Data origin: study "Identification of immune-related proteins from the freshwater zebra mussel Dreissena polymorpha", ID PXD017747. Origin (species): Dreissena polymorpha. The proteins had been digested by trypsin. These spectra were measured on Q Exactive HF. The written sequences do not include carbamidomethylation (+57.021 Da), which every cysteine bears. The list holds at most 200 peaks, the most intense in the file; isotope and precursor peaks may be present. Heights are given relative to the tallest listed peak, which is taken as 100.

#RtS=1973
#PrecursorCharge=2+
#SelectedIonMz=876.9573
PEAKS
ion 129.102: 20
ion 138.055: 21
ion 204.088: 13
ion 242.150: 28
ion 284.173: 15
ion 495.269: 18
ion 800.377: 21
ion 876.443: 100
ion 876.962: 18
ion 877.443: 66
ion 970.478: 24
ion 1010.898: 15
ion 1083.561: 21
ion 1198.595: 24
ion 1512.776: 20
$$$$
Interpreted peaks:
m/z 129.10: y1-H2O
m/z 242.15: b2
m/z 284.17: y2
m/z 495.27: y4
m/z 800.38: y7
m/z 876.96: prec++
m/z 970.48: y9
m/z 1083.56: y10
m/z 1198.60: y11
Sequence: IQANKDLGIMSSPNHK
Estimated confidence: highly likely
Modifications: none
Explained intensity: 45%
Backbone bonds with an ion: 7 of 15
Species: Dreissena polymorpha
Precursor neutral mass: 1751.900 Da